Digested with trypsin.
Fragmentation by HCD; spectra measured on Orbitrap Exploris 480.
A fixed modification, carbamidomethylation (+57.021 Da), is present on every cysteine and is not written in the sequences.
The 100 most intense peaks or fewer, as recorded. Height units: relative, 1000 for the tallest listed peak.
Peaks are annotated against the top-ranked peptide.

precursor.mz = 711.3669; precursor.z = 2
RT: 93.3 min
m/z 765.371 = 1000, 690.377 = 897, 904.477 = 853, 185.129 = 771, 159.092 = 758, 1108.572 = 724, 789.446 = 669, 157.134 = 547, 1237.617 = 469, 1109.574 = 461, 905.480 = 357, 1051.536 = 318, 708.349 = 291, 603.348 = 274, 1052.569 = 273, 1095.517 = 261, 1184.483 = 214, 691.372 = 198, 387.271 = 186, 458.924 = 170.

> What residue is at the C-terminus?
R, that is, arginine.

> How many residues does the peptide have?
Length: 13 residues.

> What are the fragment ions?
[(690.377, "y6"), (904.477, "y8"), (185.129, "b2"), (1108.572, "y10"), (789.446, "y7"), (157.134, "a2"), (1237.617, "y11"), (1109.574, "y10 iso1"), (905.480, "y8 iso1"), (1051.536, "y9"), (603.348, "y5"), (387.271, "y3")]

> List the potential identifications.
  LAEGFDVSTDVIR 0.99

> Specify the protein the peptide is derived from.
Neugrin (NGRN, Q9NPE2), residues 107 to 119.

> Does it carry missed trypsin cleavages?
It has none.

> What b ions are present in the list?
b2.

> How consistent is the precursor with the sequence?
The calculated m/z equals 711.3672; accordingly, the error equals -0.4 ppm.